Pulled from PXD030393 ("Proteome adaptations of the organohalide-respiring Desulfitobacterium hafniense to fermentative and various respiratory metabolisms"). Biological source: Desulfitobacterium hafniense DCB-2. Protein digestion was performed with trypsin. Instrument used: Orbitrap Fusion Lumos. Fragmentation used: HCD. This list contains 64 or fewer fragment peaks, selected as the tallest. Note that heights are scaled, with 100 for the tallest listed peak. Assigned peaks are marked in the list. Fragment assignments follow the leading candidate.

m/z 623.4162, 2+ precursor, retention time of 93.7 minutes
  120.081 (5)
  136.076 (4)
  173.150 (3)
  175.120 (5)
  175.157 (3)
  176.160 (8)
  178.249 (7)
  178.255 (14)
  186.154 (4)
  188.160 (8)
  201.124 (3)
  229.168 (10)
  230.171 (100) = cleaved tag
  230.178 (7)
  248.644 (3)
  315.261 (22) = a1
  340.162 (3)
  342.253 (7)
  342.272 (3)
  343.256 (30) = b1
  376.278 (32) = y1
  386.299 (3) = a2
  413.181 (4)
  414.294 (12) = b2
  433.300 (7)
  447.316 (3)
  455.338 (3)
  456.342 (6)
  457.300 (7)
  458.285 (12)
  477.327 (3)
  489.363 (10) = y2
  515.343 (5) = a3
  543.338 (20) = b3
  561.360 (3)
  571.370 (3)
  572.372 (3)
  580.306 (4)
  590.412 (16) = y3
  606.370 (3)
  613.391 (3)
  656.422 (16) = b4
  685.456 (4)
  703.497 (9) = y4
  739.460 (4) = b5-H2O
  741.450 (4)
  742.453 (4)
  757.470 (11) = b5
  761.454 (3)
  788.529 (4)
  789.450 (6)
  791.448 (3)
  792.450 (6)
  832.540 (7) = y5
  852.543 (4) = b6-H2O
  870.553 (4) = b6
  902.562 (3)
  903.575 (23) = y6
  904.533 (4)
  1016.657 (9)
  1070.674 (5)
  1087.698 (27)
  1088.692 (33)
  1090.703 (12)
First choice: [+229.1629]-IAELTLK[+229.1629]
Confidence in the match: very strong, 99%
Modified residues: a TMT 6/10/11-plex tag on the N-terminus and a TMT 6/10/11-plex tag on K7
Chemical formula: C52[13C]8H106N10[15N]2O15
Theoretical neutral mass: 1244.8110 Da
Share of listed intensity explained: 53%
Cleavages seen: 6 of 6
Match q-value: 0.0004
Protein match: Oligoendopeptidase, M3 family (Dhaf_2943, B8FYP3)
Position in protein: 115-121
Protein's organism: Desulfitobacterium hafniense
Measured neutral mass: 1244.818 Da
Residues whose order the peaks leave open: none